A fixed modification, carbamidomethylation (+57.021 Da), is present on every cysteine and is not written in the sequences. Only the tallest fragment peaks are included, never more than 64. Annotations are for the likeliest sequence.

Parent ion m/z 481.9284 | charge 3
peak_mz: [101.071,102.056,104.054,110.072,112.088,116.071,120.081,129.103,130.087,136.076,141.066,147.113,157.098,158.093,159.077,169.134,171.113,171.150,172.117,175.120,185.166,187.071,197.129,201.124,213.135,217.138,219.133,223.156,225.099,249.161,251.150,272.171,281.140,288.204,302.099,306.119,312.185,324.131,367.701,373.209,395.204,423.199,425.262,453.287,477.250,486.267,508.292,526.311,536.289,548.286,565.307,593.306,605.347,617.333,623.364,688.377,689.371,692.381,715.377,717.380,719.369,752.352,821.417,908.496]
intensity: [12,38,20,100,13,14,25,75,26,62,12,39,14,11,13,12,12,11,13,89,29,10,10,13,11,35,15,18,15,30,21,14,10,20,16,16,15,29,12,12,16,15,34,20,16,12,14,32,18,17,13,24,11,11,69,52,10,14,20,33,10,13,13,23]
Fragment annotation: 175.120 = y1 +R, 288.204 = y2 +I, 425.262 = y3 +H, 213.135 = y3^2, 526.311 = y4 +T, 623.364 = y5 +P, 312.185 = y5^2, 908.496 = y8 +GVE, 157.098 = b2 +VG, 423.199 = b4 +EH, 536.289 = b5 +I, 593.306 = b6 +G, 692.381 = b7 +V, 821.417 = b8 +E, 158.093 = y1-NH3, 605.347 = y5-H2O, 367.701 = y6-H2O^2, 129.103 = a2, 395.204 = a4, 508.292 = a5, 565.307 = a6, 159.077 = int(GE-CO), 171.113 = int(IG), 187.071 = int(GE), 223.156 = int(HI-CO), 251.150 = int(HI), 306.119 = int(GEH-H2O), 324.131 = int(GEH), 102.056 = E immonium, 110.072 = H immonium, 112.088 = R-NH3 immonium
Putative peptide: VGEHIGVEPTHIR [99%]
Molecular formula: C63H102N20O19
Calculated monoisotopic mass: 1442.7630 Da
Precursor error: +0.2 ppm
Explained intensity: 55%
Bond coverage: 10 of 12
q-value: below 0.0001
Protein's organism: Neurospora crassa
Residues whose order the peaks leave open: V1-G2, E3-H4

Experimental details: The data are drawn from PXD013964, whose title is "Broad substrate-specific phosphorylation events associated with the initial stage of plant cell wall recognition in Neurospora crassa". Material from Neurospora crassa was analysed. Sample conditions: strain: FGSC 2489; genotype: wild type; medium: Vogel's salts, pre-grown on 2% sucrose; treatment: cellobiose; dose: 0.5%; time: 2 minute. The enzyme used for digestion was trypsin. Instrument used: Q Exactive.